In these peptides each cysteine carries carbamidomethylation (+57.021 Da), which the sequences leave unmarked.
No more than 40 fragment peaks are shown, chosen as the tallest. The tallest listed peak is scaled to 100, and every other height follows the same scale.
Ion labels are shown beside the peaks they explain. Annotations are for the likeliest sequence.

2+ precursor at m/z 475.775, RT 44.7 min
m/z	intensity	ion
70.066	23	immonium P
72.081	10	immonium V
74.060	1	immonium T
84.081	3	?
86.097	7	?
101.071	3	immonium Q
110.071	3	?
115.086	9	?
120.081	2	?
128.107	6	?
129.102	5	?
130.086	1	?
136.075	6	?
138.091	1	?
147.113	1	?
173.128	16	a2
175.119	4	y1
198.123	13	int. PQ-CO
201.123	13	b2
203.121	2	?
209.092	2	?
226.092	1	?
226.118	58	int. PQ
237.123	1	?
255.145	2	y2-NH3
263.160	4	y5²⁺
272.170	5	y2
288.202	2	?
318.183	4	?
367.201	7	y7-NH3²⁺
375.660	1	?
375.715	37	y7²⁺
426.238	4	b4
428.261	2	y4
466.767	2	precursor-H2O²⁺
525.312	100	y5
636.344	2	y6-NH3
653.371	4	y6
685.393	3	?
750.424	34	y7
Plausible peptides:
* VTPQPGVPR, secure, 99%
PTMs: none
Formula: C42H71N13O12
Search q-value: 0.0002
From protein: Form I ribulose bisphosphate carboxylase large subunit (JAZ07_16005, A0A9E4N5G2)
Residues: 34-42
Observed mass: 949.535 Da
Stretches of unproven order: V1-T2, G6-V7

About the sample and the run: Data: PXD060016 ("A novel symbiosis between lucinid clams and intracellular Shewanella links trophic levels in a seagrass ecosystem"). Gill proteins extracted in SDT buffer and digested with trypsin by FASP; 800 ng of peptides separated on a 75 cm C18 column with a 140 min gradient; Q Exactive HF data-dependent top-15 HCD acquisition. Protease for the digest: trypsin. Spectra from Q Exactive HF, fragmentation method HCD.